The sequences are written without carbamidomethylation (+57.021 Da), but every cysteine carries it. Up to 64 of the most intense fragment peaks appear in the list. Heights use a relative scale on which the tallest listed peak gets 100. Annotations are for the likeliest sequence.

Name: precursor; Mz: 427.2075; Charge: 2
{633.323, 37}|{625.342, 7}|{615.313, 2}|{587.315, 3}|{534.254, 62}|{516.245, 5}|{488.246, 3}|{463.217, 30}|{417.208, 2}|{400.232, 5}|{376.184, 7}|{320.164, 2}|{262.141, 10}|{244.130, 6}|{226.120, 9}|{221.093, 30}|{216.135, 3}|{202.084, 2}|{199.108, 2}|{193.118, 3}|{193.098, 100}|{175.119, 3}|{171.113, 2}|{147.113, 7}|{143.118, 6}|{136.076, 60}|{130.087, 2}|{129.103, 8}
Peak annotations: y1 +K 147.11 | y2 +S[Formyl] 262.14 | y3 +N 376.18 | y4 +S 463.22 | y5 +A 534.25 | y6 +V 633.32 | b2 +GY 221.09 | b3 +V 320.16 | y1-H2O 129.10 | y1-NH3 130.09 | y2-H2O 244.13 | y5-H2O 516.25 | y6-H2O 615.31 | a2 193.10 | VA-CO internal 143.12 | VA internal 171.11 | SN internal 202.08 | Y immonium 136.08
Leading candidate: GYVASNS[Formyl]K (highly likely, 90%)
Modifications: formylation on S7; Molecular formula: C36H56N10O14; Intensity explained: 90%; Bonds covered: 6 of 7; Neutral mass: 852.400 Da; Residues the ladder does not order: G1-Y2

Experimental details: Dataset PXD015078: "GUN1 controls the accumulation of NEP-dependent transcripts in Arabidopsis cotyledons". Sample from Arabidopsis thaliana. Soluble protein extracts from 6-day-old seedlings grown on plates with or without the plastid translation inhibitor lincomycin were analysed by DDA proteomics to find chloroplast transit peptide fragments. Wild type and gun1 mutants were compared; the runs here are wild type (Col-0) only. Cleavage enzyme: trypsin. The spectra were recorded on Q Exactive.